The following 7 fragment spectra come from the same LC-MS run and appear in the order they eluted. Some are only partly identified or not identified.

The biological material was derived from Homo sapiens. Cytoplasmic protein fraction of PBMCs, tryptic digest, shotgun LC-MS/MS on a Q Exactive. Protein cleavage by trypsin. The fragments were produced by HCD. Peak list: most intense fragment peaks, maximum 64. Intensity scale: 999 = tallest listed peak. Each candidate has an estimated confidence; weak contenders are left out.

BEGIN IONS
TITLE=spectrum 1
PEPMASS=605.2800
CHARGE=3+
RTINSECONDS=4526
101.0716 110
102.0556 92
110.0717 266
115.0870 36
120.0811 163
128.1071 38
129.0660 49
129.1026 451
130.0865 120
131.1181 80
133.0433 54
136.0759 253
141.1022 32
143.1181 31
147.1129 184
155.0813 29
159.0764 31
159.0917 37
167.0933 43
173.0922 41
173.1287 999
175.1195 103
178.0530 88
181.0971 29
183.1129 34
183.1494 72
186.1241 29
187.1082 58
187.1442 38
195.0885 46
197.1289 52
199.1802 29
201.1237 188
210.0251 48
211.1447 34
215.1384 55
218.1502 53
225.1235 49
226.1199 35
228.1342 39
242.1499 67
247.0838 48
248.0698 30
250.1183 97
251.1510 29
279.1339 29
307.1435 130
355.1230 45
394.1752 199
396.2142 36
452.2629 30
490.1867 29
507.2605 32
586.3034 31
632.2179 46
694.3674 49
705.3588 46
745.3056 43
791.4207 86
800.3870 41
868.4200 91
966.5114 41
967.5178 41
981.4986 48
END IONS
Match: SLN(+0.98)YC(+57.02)GHIYTPISC(+57.02)K - 0.98
Modifications: deamidation on N3, carbamidomethylation on C5 and carbamidomethylation on C14
Precursor error: +0.4 ppm
Assignments:
173.13: a2
129.10: y1-H2O
110.07: immonium H
136.08: immonium Y
394.18: y3
201.12: b2
147.11: y1
307.14: y2
130.09: y1-NH3
868.42: y7
183.15: int(PI-CO)
133.04: immonium C(cam)
981.50: y8
195.09: int(GH)
705.36: y6
167.09: int(GH-CO)
211.14: int(PI)
183.11: b2-H2O
507.26: y4
586.30: y5-H2O
248.07: int(SC(+57.02))
251.15: int(HI)

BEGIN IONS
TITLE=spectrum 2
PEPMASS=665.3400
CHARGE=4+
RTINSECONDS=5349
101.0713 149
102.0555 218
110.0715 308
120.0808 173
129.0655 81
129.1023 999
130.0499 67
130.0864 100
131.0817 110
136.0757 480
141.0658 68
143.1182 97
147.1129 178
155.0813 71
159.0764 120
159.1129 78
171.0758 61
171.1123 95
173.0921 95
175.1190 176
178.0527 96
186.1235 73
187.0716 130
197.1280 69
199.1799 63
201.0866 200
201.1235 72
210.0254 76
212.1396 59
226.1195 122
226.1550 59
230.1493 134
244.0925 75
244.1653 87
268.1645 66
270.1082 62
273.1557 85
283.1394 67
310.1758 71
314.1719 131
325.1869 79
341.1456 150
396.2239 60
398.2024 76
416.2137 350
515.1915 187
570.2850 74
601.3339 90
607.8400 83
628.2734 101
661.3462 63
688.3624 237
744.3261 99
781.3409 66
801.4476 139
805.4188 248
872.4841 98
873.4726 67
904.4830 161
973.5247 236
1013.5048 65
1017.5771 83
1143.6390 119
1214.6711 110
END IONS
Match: (+43.01)-TKPQDMISAGGESVAGITAISGKPGDK - 0.90
Modifications: carbamylation on the N-terminus
Precursor error: -0.8 ppm
Assignments:
129.10: y1-H2O
416.21: y4
688.36: y7
973.52: y10
102.06: immonium E
147.11: y1
341.15: int(PQD)
101.07: immonium Q
801.45: y8
1143.64: y12
1214.67: y13
130.09: y1-NH3
872.48: y9
601.33: y6
273.16: b2
607.84: y13++
398.20: y4-H2O
244.09: int(GGE)
270.11: int(PGD)

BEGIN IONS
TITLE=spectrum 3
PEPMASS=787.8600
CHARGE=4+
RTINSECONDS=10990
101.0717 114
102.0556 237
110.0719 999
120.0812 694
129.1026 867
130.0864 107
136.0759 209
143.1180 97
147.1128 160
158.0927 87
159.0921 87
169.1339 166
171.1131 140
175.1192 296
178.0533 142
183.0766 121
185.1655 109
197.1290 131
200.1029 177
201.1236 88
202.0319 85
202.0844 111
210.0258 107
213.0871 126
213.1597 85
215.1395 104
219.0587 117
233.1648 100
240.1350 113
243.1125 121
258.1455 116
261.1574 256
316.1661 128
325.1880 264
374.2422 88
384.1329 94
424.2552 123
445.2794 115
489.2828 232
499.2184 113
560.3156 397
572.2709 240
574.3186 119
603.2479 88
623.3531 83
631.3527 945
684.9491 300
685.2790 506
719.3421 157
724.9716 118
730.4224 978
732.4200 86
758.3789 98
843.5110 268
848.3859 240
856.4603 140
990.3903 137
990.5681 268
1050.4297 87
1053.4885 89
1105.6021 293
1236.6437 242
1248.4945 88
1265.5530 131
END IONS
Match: (+42.01)-M(+15.99)YPIDFEKDDDSNFHMDFIVAASNLR - 0.80; alternatively (+42.01)-MYPIDFEKDDDSNFHM(+15.99)DFIVAASNLR - 0.10
Assignments under the best match:
110.07: immonium H
730.42: y7
631.35: y6
120.08: immonium F
560.32: y5
175.12: y1
1105.60: y10
843.51: y8
990.57: y9
1236.64: y11
102.06: immonium E
489.28: y4
136.08: immonium Y
171.11: int(VA)
258.15: int(EK)
240.14: int(EK-H2O)
202.08: int(SN)
185.17: int(IV-CO)
143.12: int(VA-CO)
384.13: int(HMD)
158.09: y1-NH3
213.16: int(IV)

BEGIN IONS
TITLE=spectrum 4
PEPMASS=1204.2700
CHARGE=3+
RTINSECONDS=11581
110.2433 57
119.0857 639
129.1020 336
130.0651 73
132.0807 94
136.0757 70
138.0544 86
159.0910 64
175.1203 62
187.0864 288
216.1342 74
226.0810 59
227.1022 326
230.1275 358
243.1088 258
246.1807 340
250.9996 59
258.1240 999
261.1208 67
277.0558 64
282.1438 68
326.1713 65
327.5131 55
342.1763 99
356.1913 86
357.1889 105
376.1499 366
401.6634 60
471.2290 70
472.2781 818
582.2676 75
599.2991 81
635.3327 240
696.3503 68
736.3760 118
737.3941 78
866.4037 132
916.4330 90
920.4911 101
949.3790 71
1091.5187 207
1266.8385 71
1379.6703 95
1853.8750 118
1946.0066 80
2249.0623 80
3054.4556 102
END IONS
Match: AWVNQLETQTGEASKLPYDVTTEQALTYPEVK isolated at M+1 - 0.85; alternatively AWVNQLETQ(+0.98)TGEASKLPYDVTTEQALTYPEVK - 0.05
Modifications: none
Assignments under the best match:
258.12: b2
472.28: y4
376.15: int(PYD)
230.13: a2
246.18: y2
129.10: y1-H2O
227.10: int(PE)
243.11: int(NQ)
635.33: y5
1853.88: y16
736.38: y6
357.19: b3
920.49: y8
342.18: int(VNQ)
1379.67: y12
356.19: int(NQL)
599.30: b5
582.27: b5-NH3
216.13: int(SK)
136.08: immonium Y
471.23: b4
261.12: int(PY)
159.09: immonium W

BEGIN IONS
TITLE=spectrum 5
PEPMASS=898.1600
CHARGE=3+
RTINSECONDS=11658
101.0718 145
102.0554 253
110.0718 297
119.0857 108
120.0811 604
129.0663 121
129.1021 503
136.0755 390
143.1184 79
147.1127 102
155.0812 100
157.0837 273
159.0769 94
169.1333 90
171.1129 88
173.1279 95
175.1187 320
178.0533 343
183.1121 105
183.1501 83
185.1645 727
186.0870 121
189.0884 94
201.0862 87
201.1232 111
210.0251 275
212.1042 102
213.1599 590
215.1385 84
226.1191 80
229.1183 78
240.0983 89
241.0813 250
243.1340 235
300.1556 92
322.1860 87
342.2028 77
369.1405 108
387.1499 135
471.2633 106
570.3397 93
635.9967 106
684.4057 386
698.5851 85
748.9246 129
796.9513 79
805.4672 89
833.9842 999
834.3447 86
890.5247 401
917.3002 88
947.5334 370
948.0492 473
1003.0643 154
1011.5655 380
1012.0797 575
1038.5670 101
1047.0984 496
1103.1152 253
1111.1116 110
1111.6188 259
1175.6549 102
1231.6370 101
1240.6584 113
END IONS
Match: VLEEQ(+0.98)AQNLGLEGTLVSLARVPQAR - 0.90; alternatively VLEEQAQN(+0.98)LGLEGTLVSLARVPQAR - 0.05
Modifications: deamidation on Q5
Precursor error: +1.0 ppm
Assignments under the best match:
833.98: y16++
185.16: a2
213.16: b2
1047.10: y20++
890.52: y17++
684.41: y13++
1011.57: y19++
947.53: y18++
175.12: y1
1111.62: b21++
102.06: immonium E
1103.12: y21-NH3++
243.13: int(LE)
1003.06: y19-NH3++
101.07: immonium Q
748.92: y14++
1240.66: y23++
201.12: int(SL)
471.26: y4
183.11: int(SL-H2O)
1038.57: y20-NH3++
1231.64: y23-H2O++
173.13: int(SL-CO)
159.08: int(GT)
570.34: y5
300.16: int(GLE)
805.47: y15++
171.11: int(LG)
201.09: int(Q(+0.98)A)
215.14: int(TL)
226.12: int(PQ)
143.12: int(LG-CO)
796.95: y15-NH3++
342.20: b3

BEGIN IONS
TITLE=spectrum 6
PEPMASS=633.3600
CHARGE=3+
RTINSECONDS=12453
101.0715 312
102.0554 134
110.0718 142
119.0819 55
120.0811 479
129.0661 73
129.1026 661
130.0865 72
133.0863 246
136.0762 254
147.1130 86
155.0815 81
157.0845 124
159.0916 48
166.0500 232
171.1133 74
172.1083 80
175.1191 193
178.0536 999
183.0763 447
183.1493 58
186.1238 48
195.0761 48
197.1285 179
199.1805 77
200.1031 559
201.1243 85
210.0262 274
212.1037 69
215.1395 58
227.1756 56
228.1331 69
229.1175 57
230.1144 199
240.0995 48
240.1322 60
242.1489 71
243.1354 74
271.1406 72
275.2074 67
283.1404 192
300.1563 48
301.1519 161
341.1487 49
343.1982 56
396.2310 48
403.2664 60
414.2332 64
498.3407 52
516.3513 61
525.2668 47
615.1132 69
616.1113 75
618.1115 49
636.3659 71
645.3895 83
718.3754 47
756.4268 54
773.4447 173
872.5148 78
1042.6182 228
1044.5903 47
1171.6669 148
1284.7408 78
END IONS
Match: AQATQ(+0.98)LLEGLVQELQKK - 0.60; alternatively AQATQLLEGLVQELQKK isolated at M+1 - 0.40
Assignments under the best match:
129.10: y1-H2O
200.10: b2
183.08: b2-NH3
101.07: immonium Q
1042.62: y9
283.14: int(QAT-H2O)
773.44: y6
301.15: int(QAT)
1171.67: y10
102.06: immonium E
147.11: y1
645.39: y5
172.11: a2
1284.74: y11
872.51: y7
271.14: b3
130.09: y1-NH3
275.21: y2
516.35: y4
403.27: y3
756.43: y6-NH3
498.34: y4-H2O
300.16: int(LEG)

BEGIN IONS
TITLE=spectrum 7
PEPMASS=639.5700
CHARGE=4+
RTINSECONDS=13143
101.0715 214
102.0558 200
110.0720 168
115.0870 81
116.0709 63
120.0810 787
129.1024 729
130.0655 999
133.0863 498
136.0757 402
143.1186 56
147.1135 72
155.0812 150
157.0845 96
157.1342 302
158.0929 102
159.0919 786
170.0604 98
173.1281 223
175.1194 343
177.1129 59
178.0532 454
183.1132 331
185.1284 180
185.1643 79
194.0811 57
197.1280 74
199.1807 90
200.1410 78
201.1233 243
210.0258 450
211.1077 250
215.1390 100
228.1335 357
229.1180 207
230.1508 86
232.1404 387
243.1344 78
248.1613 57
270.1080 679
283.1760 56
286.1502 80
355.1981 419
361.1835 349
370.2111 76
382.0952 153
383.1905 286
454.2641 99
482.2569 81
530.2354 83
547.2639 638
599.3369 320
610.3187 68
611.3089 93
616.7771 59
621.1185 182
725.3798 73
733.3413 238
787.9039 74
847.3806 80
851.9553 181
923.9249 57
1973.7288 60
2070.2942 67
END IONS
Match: LNPGDIVELTKAEAEQNWWEGR - 0.90
Modifications: none
Precursor error: +2.2 ppm
Assignments:
159.09: immonium W
270.11: int(PGD)
547.26: y4
232.14: y2
228.13: b2
361.18: y3
175.12: y1
383.19: int(PGDI)
211.11: b2-NH3
733.34: y5
101.07: immonium Q
102.06: immonium E
158.09: y1-NH3
530.24: y4-NH3
482.26: int(PGDIV)
847.38: y6
200.14: a2
610.32: b6
923.92: y15++